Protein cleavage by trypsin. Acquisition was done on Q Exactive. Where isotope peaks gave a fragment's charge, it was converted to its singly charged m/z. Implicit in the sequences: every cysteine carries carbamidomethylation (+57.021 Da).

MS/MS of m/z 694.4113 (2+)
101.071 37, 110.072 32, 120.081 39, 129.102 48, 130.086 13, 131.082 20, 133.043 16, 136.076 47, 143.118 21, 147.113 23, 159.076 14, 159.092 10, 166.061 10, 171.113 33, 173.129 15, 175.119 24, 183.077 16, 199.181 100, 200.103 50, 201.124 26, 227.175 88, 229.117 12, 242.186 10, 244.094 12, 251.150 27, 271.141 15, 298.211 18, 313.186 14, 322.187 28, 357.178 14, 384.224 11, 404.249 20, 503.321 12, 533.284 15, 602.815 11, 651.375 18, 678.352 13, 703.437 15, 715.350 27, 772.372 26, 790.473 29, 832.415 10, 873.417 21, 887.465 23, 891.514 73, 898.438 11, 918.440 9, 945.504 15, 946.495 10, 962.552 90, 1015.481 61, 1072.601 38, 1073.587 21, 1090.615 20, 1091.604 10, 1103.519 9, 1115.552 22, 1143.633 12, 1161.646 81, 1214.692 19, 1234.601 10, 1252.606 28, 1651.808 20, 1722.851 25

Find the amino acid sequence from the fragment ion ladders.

The precursor, m/z 694.4113 with charge state 2+, has neutral mass 1386.808 Da.

Take water plus a proton (19.018) as the start and read the y series from the C-terminus:
y1 147.113: +128.095 = K
y ion 404.249: +257.136 = a gap that may be A + W, or E + K, or R + T (this step gives no order)
y ion 503.321: +99.072 = V
y ion 703.437: +200.116 = a gap that may be L/I + S, or T + V (this step gives no order)
y ion 790.473: +87.036 = S
y ion 891.514: +101.041 = T
y ion 962.552: +71.038 = A
y ion 1090.615: +128.063 = Q
y ion 1161.646: +71.031 = A
What is left from the last y ion to MH+: 226.17 = possibly L/I + L/I

b-ion series, N-terminus onward, starting at 1.007 (a proton):
b2 227.175: +226.168 = possibly L/I + L/I
b3 298.211: +71.036 = A

Together the steps give [226.168]AQATS[200.116]V[257.136]K, with each open stretch written as its mass.

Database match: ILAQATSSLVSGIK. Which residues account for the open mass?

The gap of 226.168 is IL, calculated 226.168.
The gap of 200.116 is SL, calculated 200.116.
The gap of 257.136 is SGI, calculated 257.138.
Total: 1386.808 Da calculated, 1386.808 Da from the precursor.

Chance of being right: 99%
Matched peaks: a2 = 199.18, y10 = 962.55, b2 = 227.18, y12 = 1161.65, y9 = 891.51, y1-H2O = 129.10, y11-H2O = 1072.60, imm Q = 101.07, y8 = 790.47, y1 = 147.11, y11-NH3 = 1073.59, y4 = 404.25, y11 = 1090.62, b3 = 298.21, y7 = 703.44, internal-AQA = 271.14, internal-LAQ = 313.19, y1-NH3 = 130.09, y5 = 503.32, y12-H2O = 1143.63, internal-LAQA = 384.22, y2-H2O = 242.19